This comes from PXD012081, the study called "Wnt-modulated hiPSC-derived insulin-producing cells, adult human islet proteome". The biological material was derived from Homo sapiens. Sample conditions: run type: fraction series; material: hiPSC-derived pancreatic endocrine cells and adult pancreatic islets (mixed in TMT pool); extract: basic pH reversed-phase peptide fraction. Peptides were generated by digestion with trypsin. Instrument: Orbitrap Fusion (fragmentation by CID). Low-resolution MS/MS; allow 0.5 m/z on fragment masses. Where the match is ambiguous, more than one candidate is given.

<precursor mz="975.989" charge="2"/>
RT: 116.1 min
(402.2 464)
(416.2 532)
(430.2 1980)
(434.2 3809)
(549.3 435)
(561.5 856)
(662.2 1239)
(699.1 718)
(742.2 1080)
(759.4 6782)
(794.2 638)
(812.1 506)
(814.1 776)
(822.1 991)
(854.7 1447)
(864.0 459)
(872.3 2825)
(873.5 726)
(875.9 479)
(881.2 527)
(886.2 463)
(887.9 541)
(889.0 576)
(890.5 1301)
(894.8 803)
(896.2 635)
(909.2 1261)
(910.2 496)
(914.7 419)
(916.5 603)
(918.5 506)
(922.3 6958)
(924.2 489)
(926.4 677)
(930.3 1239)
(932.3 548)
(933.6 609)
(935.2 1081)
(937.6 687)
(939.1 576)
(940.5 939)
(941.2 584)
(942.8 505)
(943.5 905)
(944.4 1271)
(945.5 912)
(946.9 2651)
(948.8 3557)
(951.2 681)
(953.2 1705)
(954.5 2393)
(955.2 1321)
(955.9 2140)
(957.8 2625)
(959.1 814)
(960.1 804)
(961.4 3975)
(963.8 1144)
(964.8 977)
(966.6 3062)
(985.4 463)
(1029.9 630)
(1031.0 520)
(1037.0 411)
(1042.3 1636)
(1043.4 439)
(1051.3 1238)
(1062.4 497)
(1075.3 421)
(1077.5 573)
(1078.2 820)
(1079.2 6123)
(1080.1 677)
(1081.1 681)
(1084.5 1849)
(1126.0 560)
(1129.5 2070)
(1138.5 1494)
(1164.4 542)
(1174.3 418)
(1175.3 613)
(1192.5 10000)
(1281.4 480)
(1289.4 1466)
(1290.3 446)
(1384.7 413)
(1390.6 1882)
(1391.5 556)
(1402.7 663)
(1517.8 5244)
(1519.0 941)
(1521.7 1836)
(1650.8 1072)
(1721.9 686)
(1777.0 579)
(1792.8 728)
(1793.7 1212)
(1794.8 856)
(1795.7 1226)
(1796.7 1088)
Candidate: (+229.16)-AEMTC(+57.02)SGILPIDQMR - very strong
Bonds covered: 10 of 14; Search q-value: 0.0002; From protein: Large subunit GTPase 1 homolog (LSG1, Q9H089); Position in protein: 451-465; Neutral mass: 1949.963 Da
Fragment matches:
m/z 402.2: a2
m/z 416.2: y3-H2O
m/z 430.2: b2
m/z 434.2: y3
m/z 549.3: y4
m/z 561.5: b3
m/z 662.2: y5 or b4
m/z 759.4: y6
m/z 794.2: a5
m/z 822.1: b5
m/z 872.3: y7
m/z 873.5: y7 M+1
m/z 881.2: a6
m/z 909.2: b6
m/z 910.2: b6 M+1
m/z 985.4: y8
m/z 1042.3: y9
m/z 1043.4: y9 M+1
m/z 1079.2: b8
m/z 1080.1: b8 M+1
m/z 1129.5: y10
m/z 1192.5: b9
m/z 1289.4: y11 or b10
m/z 1384.7: b11-H2O
m/z 1390.6: y12
m/z 1391.5: y12 M+1
m/z 1402.7: b11
m/z 1517.8: b12
m/z 1521.7: y13
m/z 1650.8: y14